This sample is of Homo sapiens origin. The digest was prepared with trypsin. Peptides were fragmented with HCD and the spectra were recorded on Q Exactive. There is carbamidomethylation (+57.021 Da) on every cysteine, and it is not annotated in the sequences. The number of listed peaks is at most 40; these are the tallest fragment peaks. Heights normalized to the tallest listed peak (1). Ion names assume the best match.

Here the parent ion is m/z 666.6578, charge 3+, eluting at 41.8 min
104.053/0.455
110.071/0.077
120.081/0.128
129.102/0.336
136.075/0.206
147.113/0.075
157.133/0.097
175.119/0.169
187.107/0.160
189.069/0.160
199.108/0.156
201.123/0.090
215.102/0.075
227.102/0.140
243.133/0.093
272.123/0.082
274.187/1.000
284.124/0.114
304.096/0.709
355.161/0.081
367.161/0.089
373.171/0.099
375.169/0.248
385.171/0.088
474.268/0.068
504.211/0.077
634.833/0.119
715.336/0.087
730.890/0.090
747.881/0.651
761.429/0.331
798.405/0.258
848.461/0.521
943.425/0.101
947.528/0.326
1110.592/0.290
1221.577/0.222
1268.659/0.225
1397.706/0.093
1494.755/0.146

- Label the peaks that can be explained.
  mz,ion
104.053,M immonium
120.081,F immonium
136.075,Y immonium
175.119,y(1)
187.107,internal VS
189.069,b(2)
199.108,internal TP
201.123,internal VT
215.102,internal DV
227.102,internal PE
272.123,internal GDV
274.187,y(2)
284.124,internal PEG
304.096,b(3)
373.171,internal GDVT
385.171,internal TPEG
474.268,y(8)²⁺
504.211,b(5)
634.833,y(11)²⁺
747.881,y(13)²⁺
761.429,y(6)
798.405,y(14)²⁺
848.461,y(7)
947.528,y(8)
1110.592,y(9)
1268.659,y(11)
1397.706,y(12)
1494.755,y(13)

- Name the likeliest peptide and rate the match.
  MGDVTPEGTYVSPFKDVR - very high

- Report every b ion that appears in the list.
  b2, b3 and b5.

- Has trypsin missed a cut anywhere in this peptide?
  Missed cleavages: 1; C-terminal to K15.

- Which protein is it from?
  Peroxisomal acyl-coenzyme A oxidase 3 (ACOX3, O15254), residues 277 to 294.

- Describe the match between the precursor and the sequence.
  The error is -2.4 ppm, given a calculated m/z of 666.6594.